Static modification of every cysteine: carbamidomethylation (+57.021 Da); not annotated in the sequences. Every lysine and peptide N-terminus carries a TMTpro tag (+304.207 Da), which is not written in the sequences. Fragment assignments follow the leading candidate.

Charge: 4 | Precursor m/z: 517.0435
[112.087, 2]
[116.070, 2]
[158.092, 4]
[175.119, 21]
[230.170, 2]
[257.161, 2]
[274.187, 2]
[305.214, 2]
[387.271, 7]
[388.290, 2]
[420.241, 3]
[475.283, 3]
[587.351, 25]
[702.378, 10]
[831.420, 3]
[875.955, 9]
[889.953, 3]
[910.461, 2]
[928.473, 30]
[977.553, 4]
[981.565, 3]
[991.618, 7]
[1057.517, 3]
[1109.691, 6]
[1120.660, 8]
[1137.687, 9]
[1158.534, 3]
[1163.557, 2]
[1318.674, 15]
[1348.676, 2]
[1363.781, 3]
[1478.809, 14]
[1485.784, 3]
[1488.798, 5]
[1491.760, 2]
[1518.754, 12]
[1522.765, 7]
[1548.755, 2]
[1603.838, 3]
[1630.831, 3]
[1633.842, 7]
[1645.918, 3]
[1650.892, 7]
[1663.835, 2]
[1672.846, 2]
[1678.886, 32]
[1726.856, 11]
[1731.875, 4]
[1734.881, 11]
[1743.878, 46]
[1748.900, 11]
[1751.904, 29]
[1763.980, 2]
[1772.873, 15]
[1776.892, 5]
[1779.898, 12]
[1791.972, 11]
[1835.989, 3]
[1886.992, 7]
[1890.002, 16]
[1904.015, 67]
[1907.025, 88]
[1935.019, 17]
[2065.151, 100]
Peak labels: 175.119 [y1], 274.187 [y2], 387.271 [y3], 587.351 [y5], 702.378 [y6], 831.420 [y7], 928.473 [y8], 1057.517 [y9], 1645.918 [y11], 420.241 [b1], 1137.687 [b4], 1363.781 [b6], 1478.809 [b7], 1678.886 [b9], 1791.972 [b10], 158.092 [y1-NH3], 257.161 [y2-NH3], 910.461 [y8-H2O], 991.618 [b3-NH3], 1120.660 [b4-NH3], 1109.691 [a4], 1650.892 [a9], 1763.980 [a10], 2065.151 [parent], 112.087 [imm R-NH3], 305.214 [tag ion]
Possible peptides:
1. DRKEPEDAELVR - 0.99
Calculated monoisotopic mass: 2064.1461 Da
Mass error: -0.6 ppm
Explained intensity: 42%
Cleavages seen: 9 of 11
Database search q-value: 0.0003
Precursor neutral mass: 2064.145 Da
Order taken from the database: R2-K3, A8-E9

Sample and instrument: Sample origin: Rattus norvegicus. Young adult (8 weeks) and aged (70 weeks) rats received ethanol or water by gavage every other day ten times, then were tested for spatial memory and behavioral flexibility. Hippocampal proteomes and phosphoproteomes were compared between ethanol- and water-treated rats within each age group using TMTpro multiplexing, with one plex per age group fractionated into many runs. The proteins were cleaved with trypsin. The instrument was Q Exactive HF.